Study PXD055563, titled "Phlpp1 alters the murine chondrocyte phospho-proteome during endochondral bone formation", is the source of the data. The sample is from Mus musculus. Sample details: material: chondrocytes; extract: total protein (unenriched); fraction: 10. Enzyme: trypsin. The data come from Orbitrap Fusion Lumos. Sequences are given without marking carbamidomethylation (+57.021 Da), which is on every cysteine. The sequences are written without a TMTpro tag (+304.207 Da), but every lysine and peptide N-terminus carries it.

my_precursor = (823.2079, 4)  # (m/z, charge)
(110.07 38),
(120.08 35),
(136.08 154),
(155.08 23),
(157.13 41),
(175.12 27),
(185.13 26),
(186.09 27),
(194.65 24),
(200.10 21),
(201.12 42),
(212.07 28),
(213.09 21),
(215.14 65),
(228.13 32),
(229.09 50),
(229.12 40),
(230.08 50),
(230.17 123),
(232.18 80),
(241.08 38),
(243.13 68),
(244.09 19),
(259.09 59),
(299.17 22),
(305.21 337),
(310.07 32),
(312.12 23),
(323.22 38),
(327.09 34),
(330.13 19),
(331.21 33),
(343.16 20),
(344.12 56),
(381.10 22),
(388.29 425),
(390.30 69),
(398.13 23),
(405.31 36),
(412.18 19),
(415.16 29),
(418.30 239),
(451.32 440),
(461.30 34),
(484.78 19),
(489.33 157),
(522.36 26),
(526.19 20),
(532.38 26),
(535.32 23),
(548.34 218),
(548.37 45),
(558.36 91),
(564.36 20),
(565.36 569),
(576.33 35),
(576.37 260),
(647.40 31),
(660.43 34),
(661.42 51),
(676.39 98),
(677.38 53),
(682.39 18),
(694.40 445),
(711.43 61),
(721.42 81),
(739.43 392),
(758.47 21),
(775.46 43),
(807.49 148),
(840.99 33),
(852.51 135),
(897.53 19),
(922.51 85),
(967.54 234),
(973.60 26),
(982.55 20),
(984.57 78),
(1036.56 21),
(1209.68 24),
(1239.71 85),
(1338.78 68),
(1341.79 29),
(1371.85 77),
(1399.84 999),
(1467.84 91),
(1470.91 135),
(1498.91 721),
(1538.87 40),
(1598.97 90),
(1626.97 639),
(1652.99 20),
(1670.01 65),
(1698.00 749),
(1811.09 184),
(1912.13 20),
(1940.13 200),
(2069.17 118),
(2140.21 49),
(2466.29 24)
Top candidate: LASYLDKVQALEEANNDLENK
Reliability: 99%
Formula: C126[13C]21H240N30[15N]6O47 | Calculated mass: 3288.8023 Da | Precursor mass error: +0.1 ppm | Share of listed intensity explained: 84% | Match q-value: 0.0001 | Observed mass: 3288.802 Da
Peak identities: 1399.84 is b7, 1698.00 is b10, 1498.91 is b8, 1626.97 is b9, 565.36 is y2, 694.40 is y3, 451.32 is y1, 739.43 is b4, 305.21 is tag ion, 576.37 is b3, 418.30 is b1, 967.54 is b6, 548.34 is y2-17, 1940.13 is b12, 1811.09 is b11, 489.33 is b2, 136.08 is immonium Y, 807.49 is y4, 852.51 is b5, 1470.91 is a8, 2069.17 is b13, 676.39 is y3-18, 558.36 is b3-18, 1598.97 is a9, 922.51 is y5, 721.42 is b4-18, 1371.85 is a7, 390.30 is a1, 243.13 is int. LE, 215.14 is int. LE-28, 1670.01 is a10, 711.43 is a4, 259.09 is int. EE, 344.12 is int. NND, 677.38 is y3-17, 661.42 is int. LDK, 229.09 is int. NN, 230.08 is int. ND, 2140.21 is b14, 548.37 is a3, 775.46 is int. DKVQ, 201.12 is int. LD-28, 157.13 is int. AL-28, 229.12 is int. LD, 241.08 is int. EE-18, 660.43 is int. KVQ, 840.99 is b10-17(2+), 228.13 is int. VQ, 647.40 is int. DKV, 415.16 is int. ANND, 186.09 is int. AN, 185.13 is int. AL, 532.38 is int. KV, 2466.29 is b17-17, 312.12 is int. EEA-18, 299.17 is int. VQA, 1036.56 is y6, 200.10 is int. QA, 343.16 is int. NDL, 1912.13 is a12, 330.13 is int. EEA, 897.53 is b11-17(2+), 244.09 is int. EN